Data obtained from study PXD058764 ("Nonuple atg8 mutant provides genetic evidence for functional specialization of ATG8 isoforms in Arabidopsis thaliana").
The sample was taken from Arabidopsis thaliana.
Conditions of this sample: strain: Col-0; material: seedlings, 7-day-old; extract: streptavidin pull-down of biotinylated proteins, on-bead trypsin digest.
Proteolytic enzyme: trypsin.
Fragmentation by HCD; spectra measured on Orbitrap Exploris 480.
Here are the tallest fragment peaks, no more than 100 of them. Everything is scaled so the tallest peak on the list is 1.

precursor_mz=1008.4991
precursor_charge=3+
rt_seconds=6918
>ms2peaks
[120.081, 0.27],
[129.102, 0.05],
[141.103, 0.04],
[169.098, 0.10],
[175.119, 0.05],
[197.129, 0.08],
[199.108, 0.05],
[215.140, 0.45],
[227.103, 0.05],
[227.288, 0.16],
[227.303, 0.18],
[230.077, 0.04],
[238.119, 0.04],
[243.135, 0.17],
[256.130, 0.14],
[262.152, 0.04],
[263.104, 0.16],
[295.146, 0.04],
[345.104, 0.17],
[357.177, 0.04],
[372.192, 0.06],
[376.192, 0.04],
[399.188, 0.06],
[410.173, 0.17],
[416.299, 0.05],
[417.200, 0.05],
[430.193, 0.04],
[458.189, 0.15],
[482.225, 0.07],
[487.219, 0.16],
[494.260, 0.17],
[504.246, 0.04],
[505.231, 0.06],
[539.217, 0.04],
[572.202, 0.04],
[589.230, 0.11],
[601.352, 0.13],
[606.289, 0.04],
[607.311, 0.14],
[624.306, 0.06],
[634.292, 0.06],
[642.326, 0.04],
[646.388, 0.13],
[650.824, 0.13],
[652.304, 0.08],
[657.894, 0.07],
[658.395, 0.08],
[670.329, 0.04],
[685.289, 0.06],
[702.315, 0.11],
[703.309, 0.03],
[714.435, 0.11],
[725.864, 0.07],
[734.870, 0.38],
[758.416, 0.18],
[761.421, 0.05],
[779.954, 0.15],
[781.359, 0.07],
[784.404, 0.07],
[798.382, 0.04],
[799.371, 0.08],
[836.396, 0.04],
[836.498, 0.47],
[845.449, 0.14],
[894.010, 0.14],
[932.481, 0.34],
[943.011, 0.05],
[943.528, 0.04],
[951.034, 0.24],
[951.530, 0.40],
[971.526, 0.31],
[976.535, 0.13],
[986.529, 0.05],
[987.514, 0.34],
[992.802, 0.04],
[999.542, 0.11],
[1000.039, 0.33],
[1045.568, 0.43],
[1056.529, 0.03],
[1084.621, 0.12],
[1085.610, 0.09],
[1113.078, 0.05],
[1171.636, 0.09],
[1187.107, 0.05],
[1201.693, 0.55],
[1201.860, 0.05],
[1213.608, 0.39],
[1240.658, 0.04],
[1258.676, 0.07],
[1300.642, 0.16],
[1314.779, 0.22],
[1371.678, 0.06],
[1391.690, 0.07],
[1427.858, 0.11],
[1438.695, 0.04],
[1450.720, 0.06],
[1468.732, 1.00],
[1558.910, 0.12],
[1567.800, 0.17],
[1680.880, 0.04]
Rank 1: EIFDFFLQDSTIVPASPEPEDTELRK
Posterior probability: 0.99
Chemical formula: C137H207N31O46
Calculated mass: 3022.4811 Da
Residues the ladder does not order: E1-I2, F3-D4, Q8-T11, P17-E18, P19-E20, T22-E23, L24-K26
Assignments: y3 = 416.299; y5 = 646.388; y6 = 761.421; y8 = 987.514; y8^2+ = 494.260; y10 = 1213.608; y10^2+ = 607.311; y11 = 1300.642; y11^2+ = 650.824; y12 = 1371.678; y13 = 1468.732; y13^2+ = 734.870; y14 = 1567.800; y14^2+ = 784.404; y15 = 1680.880; y19^2+ = 1056.529; y20^2+ = 1113.078; b2 = 243.135; b4 = 505.231; b5 = 652.304; b6 = 799.371; y1-18 = 129.102; y13-18 = 1450.720; y13-18^2+ = 725.864; b3-18 = 372.192; b4-18 = 487.219; b5-18 = 634.292; b6-18 = 781.359; b12-18 = 1438.695; a2 = 215.140; a5 = 624.306; internal PAS-18 = 238.119; internal PAS = 256.130; internal LQD = 357.177; internal FDF = 410.173; internal DSTI = 417.200; internal PASPE = 482.225; internal FLQD = 504.246; imm(F) = 120.081